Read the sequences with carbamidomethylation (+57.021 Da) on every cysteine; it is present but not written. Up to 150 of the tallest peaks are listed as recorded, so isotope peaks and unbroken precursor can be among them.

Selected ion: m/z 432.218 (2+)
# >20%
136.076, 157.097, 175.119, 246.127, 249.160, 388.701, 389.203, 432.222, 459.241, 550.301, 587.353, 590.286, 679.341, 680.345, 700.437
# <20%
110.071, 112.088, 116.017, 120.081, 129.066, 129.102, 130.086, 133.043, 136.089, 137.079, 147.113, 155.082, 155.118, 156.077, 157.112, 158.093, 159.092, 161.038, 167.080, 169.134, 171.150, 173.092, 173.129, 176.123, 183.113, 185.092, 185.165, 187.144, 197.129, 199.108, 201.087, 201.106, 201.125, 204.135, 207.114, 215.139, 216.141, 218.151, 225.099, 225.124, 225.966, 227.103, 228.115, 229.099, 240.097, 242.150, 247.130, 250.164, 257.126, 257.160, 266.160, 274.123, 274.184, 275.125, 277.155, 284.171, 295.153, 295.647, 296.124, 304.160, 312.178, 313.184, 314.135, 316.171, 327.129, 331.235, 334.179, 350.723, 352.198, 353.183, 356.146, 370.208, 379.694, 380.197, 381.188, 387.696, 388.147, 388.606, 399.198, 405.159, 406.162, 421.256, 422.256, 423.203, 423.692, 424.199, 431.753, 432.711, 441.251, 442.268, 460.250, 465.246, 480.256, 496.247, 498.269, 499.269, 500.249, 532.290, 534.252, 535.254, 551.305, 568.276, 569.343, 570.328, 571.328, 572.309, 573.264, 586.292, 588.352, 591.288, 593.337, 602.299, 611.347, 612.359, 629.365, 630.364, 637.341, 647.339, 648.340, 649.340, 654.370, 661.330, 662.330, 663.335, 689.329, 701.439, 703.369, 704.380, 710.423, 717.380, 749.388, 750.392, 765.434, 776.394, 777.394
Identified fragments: imm. R-NH3 (112.088), imm. F (120.081), a_2 (157.097), y_1-NH3 (158.093), b_2-H2O (167.080), y_1 (175.119), y_1+i (176.123), b_2 (185.092), y_2-NH3 (257.160), y_2 (274.184), b_3-H2O (296.124), b_3 (314.135), int PEE (356.146), y_6-H2O²⁺ (379.694), y_6-H2O²⁺+i (380.197), y_6²⁺ (388.701), y_6²⁺+i (389.203), int EEF (406.162), y_3 (421.256), y_3+i (422.256), y_4-H2O (532.290), y_4 (550.301), y_4+i (551.305), y_5-H2O (661.330), y_5-H2O+i (662.330), y_5 (679.341), y_5+i (680.345), y_6 (776.394), y_6+i (777.394)
Candidates:
1) SPEEFVR (99%)
Modifications: none | Elemental formula: C38H58N10O13 | Share of listed intensity explained: 34% | Bonds covered: 6 of 6 | Precursor neutral mass: 862.421 Da | Stretches of unproven order: none

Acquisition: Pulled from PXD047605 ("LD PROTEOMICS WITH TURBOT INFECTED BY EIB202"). Material from Scophthalmus maximus was analysed. Digestion of the proteins employed trypsin. The mass spectrometer used was Q Exactive HF, with HCD as the fragmentation method.